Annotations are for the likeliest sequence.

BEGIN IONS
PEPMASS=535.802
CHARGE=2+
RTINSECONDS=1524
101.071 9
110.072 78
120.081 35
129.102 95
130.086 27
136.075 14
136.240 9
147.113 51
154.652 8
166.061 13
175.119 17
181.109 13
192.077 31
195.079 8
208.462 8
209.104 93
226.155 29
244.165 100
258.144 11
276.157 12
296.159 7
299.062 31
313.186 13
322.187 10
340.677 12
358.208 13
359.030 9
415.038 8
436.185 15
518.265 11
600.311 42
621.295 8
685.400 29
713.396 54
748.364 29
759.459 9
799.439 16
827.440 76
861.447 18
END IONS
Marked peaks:
y2 244.165
y1-H2O 129.102
b7 827.440
b6 713.396
y1 147.113
b5 600.311
a6 685.400
y2-H2O 226.155
y1-NH3 130.086
a7 799.439
y3 358.208
What it could be: {"NRDTLINPK": "secure, 98%"}
Formula: C45H79N15O15
Calculated mass: 1069.5880 Da
Explained intensity: 50%
Bonds covered: 4 of 8
Protein: Transient receptor potential cation channel subfamily M member 4 (TRPM4, Q8TD43)
Precursor neutral mass: 1069.589 Da

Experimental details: Species sampled: Homo sapiens. Sample conditions: run type: fraction series; material: kidney cortex biopsy, pooled; fraction: gel slice 06. Protease: trypsin. Spectrometer: Q Exactive HF.